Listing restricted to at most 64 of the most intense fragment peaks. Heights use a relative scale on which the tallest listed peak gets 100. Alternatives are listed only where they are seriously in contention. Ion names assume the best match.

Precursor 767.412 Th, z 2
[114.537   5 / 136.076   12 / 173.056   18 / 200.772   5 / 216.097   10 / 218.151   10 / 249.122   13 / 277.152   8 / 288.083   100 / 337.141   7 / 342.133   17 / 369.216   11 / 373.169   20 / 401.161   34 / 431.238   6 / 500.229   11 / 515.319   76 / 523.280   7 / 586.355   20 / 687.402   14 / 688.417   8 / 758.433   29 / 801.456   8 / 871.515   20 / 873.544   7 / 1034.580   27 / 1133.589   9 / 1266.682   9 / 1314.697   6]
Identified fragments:
218.15  y2 +AK
515.32  y5 +PSI
586.36  y6 +A
687.40  y7 +T
758.43  y8 +A
871.52  y9 +I
1034.58  y10 +Y
173.06  b2 +DG
288.08  b3 +D
401.16  b4 +L
500.23  b5 +V
373.17  a4
277.15  int YI
369.22  int APSI
136.08  imm(Y)
Rank 1: DGDLVYIATAPSIAK - near certain, 99%
Modified residues: none
Formula: C69H112N16O23
Measured neutral mass: 1532.809 Da
Order taken from the database: D1-G2, P11-I13, A14-K15

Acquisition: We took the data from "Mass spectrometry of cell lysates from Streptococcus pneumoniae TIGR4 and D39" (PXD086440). Species listed for the study: Streptococcus pneumoniae TIGR4 and Streptococcus pneumoniae D39. Sample conditions: strain: TIGR4; genotype: wild type; material: cell lysate; extract: size-exclusion fractions 4-5, >10 kDa, SDS-PAGE band. Protease: trypsin. Tandem mass spectra were obtained on Q Exactive HF.